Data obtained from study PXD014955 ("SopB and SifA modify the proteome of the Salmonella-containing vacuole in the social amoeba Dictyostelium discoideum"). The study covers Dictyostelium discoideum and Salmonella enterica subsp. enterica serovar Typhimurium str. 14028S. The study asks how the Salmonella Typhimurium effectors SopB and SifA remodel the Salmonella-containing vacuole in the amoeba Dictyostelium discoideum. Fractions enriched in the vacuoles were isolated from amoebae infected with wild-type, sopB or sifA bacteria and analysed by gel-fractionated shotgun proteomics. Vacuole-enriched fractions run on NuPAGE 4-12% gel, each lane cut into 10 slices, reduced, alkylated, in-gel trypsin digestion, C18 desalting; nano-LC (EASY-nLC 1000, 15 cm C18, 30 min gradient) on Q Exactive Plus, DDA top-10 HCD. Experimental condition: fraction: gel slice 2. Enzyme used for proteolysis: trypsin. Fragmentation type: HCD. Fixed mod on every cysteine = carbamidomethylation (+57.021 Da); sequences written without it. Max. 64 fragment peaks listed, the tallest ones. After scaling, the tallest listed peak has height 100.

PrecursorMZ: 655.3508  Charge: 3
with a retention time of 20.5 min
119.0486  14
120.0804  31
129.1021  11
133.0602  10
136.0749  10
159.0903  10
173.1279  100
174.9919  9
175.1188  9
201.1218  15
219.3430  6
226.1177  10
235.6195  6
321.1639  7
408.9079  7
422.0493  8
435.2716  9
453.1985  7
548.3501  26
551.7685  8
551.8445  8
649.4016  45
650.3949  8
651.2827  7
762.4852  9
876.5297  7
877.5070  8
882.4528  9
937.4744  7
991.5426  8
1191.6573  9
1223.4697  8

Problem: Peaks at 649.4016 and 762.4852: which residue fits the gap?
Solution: The step is 113.0836; leucine or isoleucine (L/I) has residue mass 113.0841 and matches it.

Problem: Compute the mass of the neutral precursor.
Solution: Computed: 1963.031 Da. Method: (m/z − 1.00728) × 3.

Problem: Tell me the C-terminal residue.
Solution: Residue: arginine (R).

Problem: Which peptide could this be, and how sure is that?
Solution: SIDVDKDSIDNLTLFLR - 0.99

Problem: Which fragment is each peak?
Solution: [(175.1188, "y1"), (435.2716, "y3"), (548.3501, "y4"), (649.4016, "y5"), (762.4852, "y6"), (876.5297, "y7"), (991.5426, "y8"), (1191.6573, "y10"), (882.4528, "y15²⁺"), (201.1218, "b2"), (321.1639, "b6-NH3²⁺"), (173.1279, "a2"), (120.0804, "immonium F")]